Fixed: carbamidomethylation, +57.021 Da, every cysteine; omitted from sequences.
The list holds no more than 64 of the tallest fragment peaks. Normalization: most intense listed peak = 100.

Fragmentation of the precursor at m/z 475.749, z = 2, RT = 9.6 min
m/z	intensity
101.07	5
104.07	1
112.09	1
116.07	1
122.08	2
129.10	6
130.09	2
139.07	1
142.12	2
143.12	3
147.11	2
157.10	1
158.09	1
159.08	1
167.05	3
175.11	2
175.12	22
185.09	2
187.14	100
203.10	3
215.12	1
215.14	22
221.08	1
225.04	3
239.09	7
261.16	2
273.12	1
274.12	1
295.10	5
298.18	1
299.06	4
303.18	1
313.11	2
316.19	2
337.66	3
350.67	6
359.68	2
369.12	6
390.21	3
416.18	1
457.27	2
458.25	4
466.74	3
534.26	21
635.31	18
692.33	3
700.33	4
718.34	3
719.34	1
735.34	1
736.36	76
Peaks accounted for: 175.12 y1 +R, 303.18 y3 +GA, 390.21 y4 +S, 534.26 y6 +GS, 635.31 y7 +T, 736.36 y8 +T, 215.14 b2 +TI, 316.19 b3 +T, 158.09 y1-NH3, 718.34 y8-H2O, 719.34 y8-NH3, 359.68 y8-H2O++, 298.18 b3-H2O, 187.14 a2, 466.74 precursor-H2O++, 159.08 int TG, 175.11 int TT-CO, 185.09 int TT-H2O, 203.10 int TT, 112.09 imm(R-NH3)
Putative IDs:
1) TITTGSSGAR (0.99)
Modified residues: none; Formula: C37H67N13O16; Matched intensity: 77%; Backbone bonds with an ion: 6 of 9; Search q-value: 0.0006

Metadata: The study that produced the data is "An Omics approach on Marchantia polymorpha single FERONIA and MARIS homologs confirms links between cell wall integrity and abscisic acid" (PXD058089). The material is from Marchantia polymorpha. The peptides come from proteins digested with trypsin. Acquisition details: instrument Q Exactive Plus, fragmentation HCD.